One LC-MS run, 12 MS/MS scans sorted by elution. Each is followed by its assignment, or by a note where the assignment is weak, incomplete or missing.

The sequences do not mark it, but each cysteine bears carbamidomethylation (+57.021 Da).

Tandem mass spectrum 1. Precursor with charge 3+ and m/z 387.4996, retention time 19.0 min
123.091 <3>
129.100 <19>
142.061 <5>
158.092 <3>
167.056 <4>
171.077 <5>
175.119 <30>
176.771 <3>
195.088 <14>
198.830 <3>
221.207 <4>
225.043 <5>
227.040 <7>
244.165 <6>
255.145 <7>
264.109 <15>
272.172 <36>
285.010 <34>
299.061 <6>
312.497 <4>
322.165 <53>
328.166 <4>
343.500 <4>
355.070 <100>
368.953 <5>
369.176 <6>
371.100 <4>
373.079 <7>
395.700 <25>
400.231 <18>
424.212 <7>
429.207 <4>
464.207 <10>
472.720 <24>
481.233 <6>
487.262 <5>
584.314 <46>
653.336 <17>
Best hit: TNGHS(ph)PSQPR, probability 99%
Modified residues: phosphorylation on S5 | Observed mass: 1159.477 Da
Annotation:
y5	584.314
y2	272.172
y1	175.119
y7-98^2+	395.700
y3	400.231
y6-98	653.336
y8-98^2+	424.212
y2-17	255.145
y9-98^2+	481.233
y4	487.262
y1-17	158.092

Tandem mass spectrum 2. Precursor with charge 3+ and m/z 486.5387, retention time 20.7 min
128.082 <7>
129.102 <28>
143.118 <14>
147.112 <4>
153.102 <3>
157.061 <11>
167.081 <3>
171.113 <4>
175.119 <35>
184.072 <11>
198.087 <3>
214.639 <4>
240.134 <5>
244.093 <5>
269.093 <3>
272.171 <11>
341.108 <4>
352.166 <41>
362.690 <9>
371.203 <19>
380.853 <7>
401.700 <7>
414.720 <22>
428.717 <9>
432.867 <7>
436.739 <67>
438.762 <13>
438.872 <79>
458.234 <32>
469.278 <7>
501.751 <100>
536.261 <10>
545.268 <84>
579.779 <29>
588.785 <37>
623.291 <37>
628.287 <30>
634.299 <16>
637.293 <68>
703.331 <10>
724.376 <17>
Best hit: NS(ph)SSSSSPSERPR, probability 75%; or NSS(ph)SSSSPSERPR, probability 20%
Observed mass: 1456.594 Da
Annotation for the first candidate:
y9^2+	501.751
y10^2+	545.268
y11^2+	588.785
y12-98^2+	623.291
y1	175.119
y8^2+	458.234
y11-18^2+	579.779
y7^2+	414.720
y6^2+	371.203
y6-17	724.376
b2-98	184.072
y2	272.171
y10-18^2+	536.261
y6-17^2+	362.690
y3^2+	214.639

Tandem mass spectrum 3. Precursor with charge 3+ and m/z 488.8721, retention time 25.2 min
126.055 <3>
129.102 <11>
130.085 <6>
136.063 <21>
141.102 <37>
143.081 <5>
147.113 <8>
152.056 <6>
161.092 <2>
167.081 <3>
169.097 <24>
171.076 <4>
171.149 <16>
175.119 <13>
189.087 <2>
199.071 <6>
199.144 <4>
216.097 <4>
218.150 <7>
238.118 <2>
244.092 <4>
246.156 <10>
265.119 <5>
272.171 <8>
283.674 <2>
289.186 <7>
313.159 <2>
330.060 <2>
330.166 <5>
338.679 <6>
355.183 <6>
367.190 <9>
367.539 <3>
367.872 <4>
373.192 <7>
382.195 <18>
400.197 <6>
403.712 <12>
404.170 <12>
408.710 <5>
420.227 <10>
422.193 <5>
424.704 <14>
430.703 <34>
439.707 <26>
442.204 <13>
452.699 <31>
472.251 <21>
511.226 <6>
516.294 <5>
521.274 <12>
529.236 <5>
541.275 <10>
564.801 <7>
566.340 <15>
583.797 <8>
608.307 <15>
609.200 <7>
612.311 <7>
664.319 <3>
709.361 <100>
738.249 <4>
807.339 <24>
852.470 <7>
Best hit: SRS(ph)ESETSTMAAK, probability 55%; or S(ph)RSESETSTMAAK, probability 45%
Observed mass: 1463.594 Da
Annotation for the first candidate:
y7	709.361
y6	608.307
b4-98	442.204
y5	521.274
y1-18	129.102
y4	420.227
y1	147.113
b5-18	609.200
y3	289.186
y2	218.150
y1-17	130.085
y7^2+	355.183
b5-98	529.236
b5-98^2+	265.119
b6-18	738.249
b3-98	313.159

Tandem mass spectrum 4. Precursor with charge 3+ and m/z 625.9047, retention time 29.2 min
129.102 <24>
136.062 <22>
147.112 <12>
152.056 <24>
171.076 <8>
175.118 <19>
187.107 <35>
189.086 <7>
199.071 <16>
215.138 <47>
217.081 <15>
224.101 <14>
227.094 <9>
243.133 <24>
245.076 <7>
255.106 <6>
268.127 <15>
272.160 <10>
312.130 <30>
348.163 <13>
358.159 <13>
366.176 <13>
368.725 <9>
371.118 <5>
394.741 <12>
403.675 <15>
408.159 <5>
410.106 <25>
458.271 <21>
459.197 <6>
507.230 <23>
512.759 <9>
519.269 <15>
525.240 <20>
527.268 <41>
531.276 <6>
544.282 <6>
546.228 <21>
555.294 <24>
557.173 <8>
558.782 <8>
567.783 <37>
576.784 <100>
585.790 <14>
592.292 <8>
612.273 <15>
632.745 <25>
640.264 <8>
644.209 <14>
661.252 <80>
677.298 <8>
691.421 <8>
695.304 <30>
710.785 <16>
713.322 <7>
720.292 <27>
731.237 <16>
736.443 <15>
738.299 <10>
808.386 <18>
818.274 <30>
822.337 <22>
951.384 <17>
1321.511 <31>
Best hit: GGHSSVSTESESSSFHSS(ph), probability 65%; or GGHSSVSTESESSSFHS(ph)S, probability 20%
Observed mass: 1874.692 Da
Annotation for the first candidate:
y7	818.274
b8-18	695.304
y3-98	312.130
y7-98	720.292
y3	410.106
b6-18	507.230
y5-98	546.228
b6	525.240
y6	731.237
b7	612.273
y5	644.209
b8-18^2+	348.163
y4	557.173
b8	713.322
y4-98	459.197
b5-18	408.159

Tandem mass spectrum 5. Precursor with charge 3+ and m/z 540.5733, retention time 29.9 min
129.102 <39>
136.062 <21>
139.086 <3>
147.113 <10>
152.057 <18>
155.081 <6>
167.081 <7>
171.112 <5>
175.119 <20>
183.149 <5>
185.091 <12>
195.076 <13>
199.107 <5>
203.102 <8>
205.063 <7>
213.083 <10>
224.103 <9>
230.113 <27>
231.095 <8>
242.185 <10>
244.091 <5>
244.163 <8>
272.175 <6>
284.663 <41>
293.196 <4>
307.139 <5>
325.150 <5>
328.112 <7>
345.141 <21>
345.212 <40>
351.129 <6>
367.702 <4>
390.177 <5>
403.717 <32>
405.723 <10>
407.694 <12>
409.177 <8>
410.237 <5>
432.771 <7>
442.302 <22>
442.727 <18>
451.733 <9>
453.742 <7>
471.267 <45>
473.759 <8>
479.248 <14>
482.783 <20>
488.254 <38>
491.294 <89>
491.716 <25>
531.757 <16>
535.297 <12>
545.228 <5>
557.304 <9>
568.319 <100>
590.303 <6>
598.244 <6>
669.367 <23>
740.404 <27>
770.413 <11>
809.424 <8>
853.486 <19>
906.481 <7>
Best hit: TQDPSS(ph)PGTTPPQAR, probability 70%; or TQDPS(ph)SPGTTPPQAR, probability 15%; or TQDPSSPGT(ph)TPPQAR, probability 10%
Observed mass: 1618.698 Da
Annotation for the first candidate:
y5	568.319
y4	471.267
y5^2+	284.663
b2	230.113
y6	669.367
b3	345.141
y1	175.119
y7	770.413
b2-17	213.083
y8-18	809.424
y9-18^2+	453.742
y9-18	906.481
b3-17	328.112
b6-98	598.244

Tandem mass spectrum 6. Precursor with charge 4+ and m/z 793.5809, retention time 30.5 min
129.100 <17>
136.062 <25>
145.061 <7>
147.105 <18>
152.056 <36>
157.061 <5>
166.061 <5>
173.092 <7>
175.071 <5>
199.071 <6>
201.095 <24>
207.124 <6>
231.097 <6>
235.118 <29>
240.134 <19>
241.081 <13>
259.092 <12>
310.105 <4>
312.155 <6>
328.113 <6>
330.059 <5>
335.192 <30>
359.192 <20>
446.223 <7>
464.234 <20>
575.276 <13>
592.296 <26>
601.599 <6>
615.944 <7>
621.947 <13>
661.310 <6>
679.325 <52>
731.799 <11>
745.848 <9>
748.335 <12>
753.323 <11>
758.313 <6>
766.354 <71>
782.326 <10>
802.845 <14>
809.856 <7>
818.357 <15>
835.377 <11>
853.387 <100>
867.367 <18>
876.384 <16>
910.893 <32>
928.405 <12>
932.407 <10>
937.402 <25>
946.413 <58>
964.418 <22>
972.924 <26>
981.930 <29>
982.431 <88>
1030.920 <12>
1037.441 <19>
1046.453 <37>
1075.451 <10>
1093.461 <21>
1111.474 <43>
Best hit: GSLTPHPAACDKDGQTDS(ph)AAEESSSQETSK, probability 50%; or GSLT(ph)PHPAACDKDGQTDSAAEESSSQETSK, probability 20%; or GSLTPHPAACDKDGQT(ph)DSAAEESSSQETSK, probability 15%
Observed mass: 3170.294 Da
Annotation for the first candidate:
y8	853.387
y9	982.431
y7	766.354
b19-98^2+	946.413
y6	679.325
y10	1111.474
b21-98^2+	1046.453
b18-98^2+	910.893
y3	335.192
internal PH	235.118
b20-98^2+	981.930
y5	592.296
y9-18	964.418
y10-18	1093.461
y4	464.234
b4	359.192
b3-18	240.134
y1-18	129.100
b17^2+	876.384
internal EE-18	241.081
internal EE	259.092
b20^2+	1030.920
y8-18	835.377
y4-18	446.223
b2	145.061
y6-18	661.310
internal ET	231.097
internal PH-28	207.124
internal SS	175.071
internal SS-18	157.061

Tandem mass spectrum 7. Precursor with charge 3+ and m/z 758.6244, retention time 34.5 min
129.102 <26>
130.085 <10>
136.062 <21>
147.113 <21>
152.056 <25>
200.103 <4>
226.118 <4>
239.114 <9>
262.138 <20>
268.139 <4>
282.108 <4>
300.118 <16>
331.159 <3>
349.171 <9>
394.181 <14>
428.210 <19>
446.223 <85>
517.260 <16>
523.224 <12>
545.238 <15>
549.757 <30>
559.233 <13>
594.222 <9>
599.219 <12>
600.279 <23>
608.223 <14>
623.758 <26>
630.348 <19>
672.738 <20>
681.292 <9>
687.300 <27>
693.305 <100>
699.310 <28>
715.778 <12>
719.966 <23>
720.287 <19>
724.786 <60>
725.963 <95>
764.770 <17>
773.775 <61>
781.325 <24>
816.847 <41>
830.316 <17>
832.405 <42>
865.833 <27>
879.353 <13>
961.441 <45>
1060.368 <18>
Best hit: (pyro)-QRGS(ph)ETGS(ph)ETHESDLAPSDK, probability 90%; or (pyro)-QRGS(ph)ETGSET(ph)HESDLAPSDK, probability 5%
Modified residues: cyclisation to pyroglutamate on the N-terminus, phosphorylation on S4 and phosphorylation on S8 | Observed mass: 2272.851 Da
Annotation for the first candidate:
parent-98^3+	725.963
y4	446.223
b14-98^2+	773.775
y9	961.441
y8	832.405
y10^2+	549.757
y13-98^2+	699.310
b16-98^2+	865.833
y1-18	129.102
y11^2+	600.279
y1	147.113
y2	262.138
b12-98^2+	672.738
y4-18	428.210
y6	630.348
b15-98^2+	830.316
internal PSD	300.118
y5	517.260
b11-98^2+	608.223
b4-98	394.181
b5-98	523.224
y1-17	130.085
b7-98	681.292
y3	349.171
internal TH	239.114
internal PSD-18	282.108
b2	268.139
y3-18	331.159

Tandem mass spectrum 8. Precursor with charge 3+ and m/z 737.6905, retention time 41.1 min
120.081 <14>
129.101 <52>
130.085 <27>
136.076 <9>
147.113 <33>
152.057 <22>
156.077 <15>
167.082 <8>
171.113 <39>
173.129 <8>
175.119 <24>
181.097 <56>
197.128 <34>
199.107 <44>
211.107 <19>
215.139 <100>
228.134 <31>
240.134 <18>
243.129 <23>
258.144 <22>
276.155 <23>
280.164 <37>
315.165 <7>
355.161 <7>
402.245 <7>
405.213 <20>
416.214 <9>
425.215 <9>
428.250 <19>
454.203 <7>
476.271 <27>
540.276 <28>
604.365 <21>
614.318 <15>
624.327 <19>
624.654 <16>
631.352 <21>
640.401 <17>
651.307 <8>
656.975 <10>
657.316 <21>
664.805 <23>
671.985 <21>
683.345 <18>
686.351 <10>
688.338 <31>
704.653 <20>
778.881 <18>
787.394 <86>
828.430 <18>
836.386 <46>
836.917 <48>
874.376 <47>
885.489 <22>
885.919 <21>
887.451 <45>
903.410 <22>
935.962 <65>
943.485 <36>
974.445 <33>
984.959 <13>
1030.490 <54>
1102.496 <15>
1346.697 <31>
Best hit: ELPTVTTNVQNS(ph)QDKSIEK, probability 95%
Modified residues: phosphorylation on S12 | Observed mass: 2210.050 Da
Annotation:
a2	215.139
y14-98^2+	787.394
y1-18	129.101
y14^2+	836.386
y16-98^2+	887.451
y1	147.113
y4	476.271
y1-17	130.085
y2	276.155
y2-18	258.144
b16-17^2+	903.410
y15^2+	885.919
y5	604.365
y17^3+ isotope	657.316
y17^2+	984.959
y12-98^2+	686.351
y17^3+	656.975
internal VTTN	416.214
internal TNV	315.165

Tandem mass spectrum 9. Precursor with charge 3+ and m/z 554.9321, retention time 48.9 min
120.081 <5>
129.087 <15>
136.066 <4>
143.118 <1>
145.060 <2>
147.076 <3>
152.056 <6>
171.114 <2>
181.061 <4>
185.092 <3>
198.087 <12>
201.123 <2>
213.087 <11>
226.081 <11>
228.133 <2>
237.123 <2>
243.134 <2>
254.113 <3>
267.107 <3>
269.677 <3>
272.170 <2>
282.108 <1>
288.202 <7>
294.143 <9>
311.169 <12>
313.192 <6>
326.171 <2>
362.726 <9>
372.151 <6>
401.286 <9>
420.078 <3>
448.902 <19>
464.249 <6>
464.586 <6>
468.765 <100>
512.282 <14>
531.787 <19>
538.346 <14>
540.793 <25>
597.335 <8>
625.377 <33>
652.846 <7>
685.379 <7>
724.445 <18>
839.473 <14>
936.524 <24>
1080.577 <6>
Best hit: SSS(ph)QLGSPDVSHLIR, probability 40%; or SS(ph)SQLGSPDVSHLIR, probability 30%; or S(ph)SSQLGSPDVSHLIR, probability 25%
Observed mass: 1661.774 Da
Annotation for the first candidate:
y8^2+	468.765
y5	625.377
y10^2+	540.793
y8	936.524
y10-18^2+	531.787
y6	724.445
y9^2+	512.282
y7	839.473
y4	538.346
internal PD	213.087
y3	401.286
y6^2+	362.726
y11^2+	597.335
y2	288.202
y12-17^2+	652.846
y10	1080.577
y5^2+	313.192
b4-98	372.151
internal SP	185.092
a2	147.076
y4^2+	269.677
internal LG	171.114
internal GS	145.060
internal LG-28	143.118

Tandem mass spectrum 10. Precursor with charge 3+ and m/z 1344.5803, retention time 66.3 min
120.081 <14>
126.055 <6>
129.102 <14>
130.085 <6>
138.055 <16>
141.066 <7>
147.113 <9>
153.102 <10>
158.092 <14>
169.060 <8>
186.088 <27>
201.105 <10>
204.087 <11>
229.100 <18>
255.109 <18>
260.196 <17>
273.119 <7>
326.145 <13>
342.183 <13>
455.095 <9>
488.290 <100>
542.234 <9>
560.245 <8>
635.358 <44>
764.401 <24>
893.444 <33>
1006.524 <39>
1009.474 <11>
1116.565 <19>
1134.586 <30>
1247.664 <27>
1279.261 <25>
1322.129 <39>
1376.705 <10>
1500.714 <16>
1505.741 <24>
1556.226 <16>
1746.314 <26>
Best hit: NASASFQELEDKKELS(ph)EES(ph)EDEELQLEEFPMLK, probability 55%; or NASAS(ph)FQELEDKKELSEES(ph)EDEELQLEEFPMLK, probability 15%; or NASAS(ph)FQELEDKKELS(ph)EESEDEELQLEEFPMLK, probability 10%; or NAS(ph)ASFQELEDKKELSEES(ph)EDEELQLEEFPMLK, probability 5%
Observed mass: 4030.719 Da
Annotation for the first candidate:
y4	488.290
y5	635.358
y8	1006.524
y7	893.444
y9	1134.586
y10	1247.664
b2	186.088
y12	1505.741
y6	764.401
y9-18	1116.565
internal PM	229.100
b3-18	255.109
y2	260.196
y1-18	129.102
immonium F	120.081
a2	158.092
b4-18	326.145
internal PML	342.183
b18-98^2+	1009.474
internal PM-28	201.105
y11	1376.705
y1	147.113
b2-17	169.060
b6-18	560.245
b3	273.119
y1-17	130.085

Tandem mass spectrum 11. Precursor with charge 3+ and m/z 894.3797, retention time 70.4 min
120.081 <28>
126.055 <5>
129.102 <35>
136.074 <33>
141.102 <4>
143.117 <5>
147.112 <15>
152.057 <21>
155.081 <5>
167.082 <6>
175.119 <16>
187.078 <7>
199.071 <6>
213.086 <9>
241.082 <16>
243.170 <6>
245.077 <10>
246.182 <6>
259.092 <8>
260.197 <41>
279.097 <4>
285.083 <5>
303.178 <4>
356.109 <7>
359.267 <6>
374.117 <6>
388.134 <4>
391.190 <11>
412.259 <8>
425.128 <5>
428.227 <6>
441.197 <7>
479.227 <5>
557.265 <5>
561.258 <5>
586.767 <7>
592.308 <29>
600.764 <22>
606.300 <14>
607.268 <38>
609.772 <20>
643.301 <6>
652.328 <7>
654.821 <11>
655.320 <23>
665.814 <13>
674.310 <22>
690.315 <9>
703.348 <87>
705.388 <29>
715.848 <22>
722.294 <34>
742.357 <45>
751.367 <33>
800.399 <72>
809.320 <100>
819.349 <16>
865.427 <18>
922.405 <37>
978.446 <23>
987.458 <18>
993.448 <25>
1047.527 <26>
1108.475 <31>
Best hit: GS(ph)PPASILSEDEFYDALSDSESER, probability 35%; or GSPPASILSEDEFY(ph)DALSDSESER, probability 25%; or GSPPAS(ph)ILSEDEFYDALSDSESER, probability 25%
Observed mass: 2680.117 Da
Annotation for the first candidate:
y7	809.320
y5	607.268
y8	922.405
y6	722.294
immonium Y	136.074
y10	1108.475
b8-98	705.388
b7-98	592.308
immonium F	120.081
y9	993.448
y1	175.119
y3	391.190
internal EDE-18	356.109
internal EDE	374.117
b6-98	479.227

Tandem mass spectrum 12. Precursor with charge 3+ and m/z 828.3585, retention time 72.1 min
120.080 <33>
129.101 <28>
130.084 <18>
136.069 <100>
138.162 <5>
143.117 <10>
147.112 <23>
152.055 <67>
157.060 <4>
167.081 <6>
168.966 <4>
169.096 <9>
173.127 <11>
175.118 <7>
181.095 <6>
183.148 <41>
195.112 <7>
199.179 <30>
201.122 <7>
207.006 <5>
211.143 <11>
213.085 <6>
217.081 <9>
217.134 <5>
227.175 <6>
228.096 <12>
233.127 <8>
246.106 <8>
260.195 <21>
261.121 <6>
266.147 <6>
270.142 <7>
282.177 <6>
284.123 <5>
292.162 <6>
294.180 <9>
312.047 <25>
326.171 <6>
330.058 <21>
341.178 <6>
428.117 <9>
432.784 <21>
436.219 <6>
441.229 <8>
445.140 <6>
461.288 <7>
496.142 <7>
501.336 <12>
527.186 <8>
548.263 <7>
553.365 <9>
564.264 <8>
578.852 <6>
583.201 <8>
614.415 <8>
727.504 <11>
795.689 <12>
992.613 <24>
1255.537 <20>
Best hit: YPS(ph)CES(ph)VTDEYAGHLIQILK, probability 25%; or YPS(ph)CESVTDEY(ph)AGHLIQILK, probability 20%; or YPS(ph)CESVT(ph)DEYAGHLIQILK, probability 10%; or YPSCES(ph)VTDEY(ph)AGHLIQILK, probability 10%
Observed mass: 2482.054 Da
Annotation for the first candidate:
y1-18	129.101
y9	992.613
y1	147.112
y7^2+	432.784
y2	260.195
y1-17	130.084
parent-98^3+	795.689
y4	501.336
y6	727.504
b3	428.117
y5	614.415
a2	233.127
y8^2+	461.288
b2	261.121

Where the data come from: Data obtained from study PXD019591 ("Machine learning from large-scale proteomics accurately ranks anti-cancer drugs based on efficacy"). Organism(s): Homo sapiens. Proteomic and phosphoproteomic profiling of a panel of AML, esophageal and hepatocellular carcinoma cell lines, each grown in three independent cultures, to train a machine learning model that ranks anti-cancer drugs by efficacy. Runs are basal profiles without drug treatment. The sample: material: cancer cell line. Protease for the digest: trypsin. The instrument was Q Exactive Plus.